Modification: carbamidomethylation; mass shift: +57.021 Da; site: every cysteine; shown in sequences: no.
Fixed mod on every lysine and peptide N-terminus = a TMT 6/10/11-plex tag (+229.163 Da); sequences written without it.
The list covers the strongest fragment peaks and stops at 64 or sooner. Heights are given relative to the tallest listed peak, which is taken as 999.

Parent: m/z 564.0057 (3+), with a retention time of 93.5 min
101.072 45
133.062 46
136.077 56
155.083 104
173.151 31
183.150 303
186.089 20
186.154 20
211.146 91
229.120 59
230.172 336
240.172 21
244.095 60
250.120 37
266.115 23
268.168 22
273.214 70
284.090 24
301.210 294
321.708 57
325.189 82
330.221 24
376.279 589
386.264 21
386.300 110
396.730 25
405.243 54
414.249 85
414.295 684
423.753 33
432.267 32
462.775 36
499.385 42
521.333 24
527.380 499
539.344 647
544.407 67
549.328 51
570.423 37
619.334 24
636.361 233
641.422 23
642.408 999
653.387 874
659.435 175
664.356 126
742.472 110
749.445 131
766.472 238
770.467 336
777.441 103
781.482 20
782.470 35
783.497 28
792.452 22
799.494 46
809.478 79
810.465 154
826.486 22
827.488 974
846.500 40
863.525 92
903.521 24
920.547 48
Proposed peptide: AILDQGPLNYK, firm, 99%
Mods: only the fixed ones
Monoisotopic mass: 1688.9867 Da
Bonds covered: 10 of 10
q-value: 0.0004
Source protein: Sulfite reductase, dissimilatory-type beta subunit (Dhaf_0253, B8G0Q2)
Taxon: Desulfitobacterium hafniense
Observed mass: 1688.995 Da
Order not shown by the fragments: none
Annotated peaks: 101.072: imm. Q | 136.077: imm. Y | 155.083: int(GP) | 183.150: int(PL-CO) | 186.089: int(QG) | 211.146: int(PL) | 229.120: int(LD) | 230.172: cleaved tag | 244.095: int(DQ) | 268.168: int(GPL) | 273.214: a1 | 301.210: b1 | 325.189: int(PLN) | 376.279: y1 | 386.300: a2 | 414.295: b2 | 423.753: y5-NH3++ | 432.267: y5++ | 499.385: a3 | 521.333: y2-H2O | 527.380: b3 | 539.344: y2 | 636.361: y3-NH3 | 642.408: b4 | 653.387: y3 | 742.472: a5 | 749.445: y4-NH3 | 766.472: y4 | 770.467: b5 | 799.494: a6 | 809.478: b6-H2O | 810.465: b6-NH3 | 827.488: b6 | 846.500: y5-NH3 | 863.525: y5 | 903.521: y6-NH3 | 920.547: y6

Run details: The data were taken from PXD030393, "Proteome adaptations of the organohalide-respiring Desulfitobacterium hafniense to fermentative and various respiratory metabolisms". Material from Desulfitobacterium hafniense DCB-2 was analysed. Experimental condition: strain: DCB-2; material: cells; extract: OFF-Gel peptide fraction; fraction: 06. The proteins underwent trypsin digestion. Run on Orbitrap Fusion Lumos, fragmented with HCD.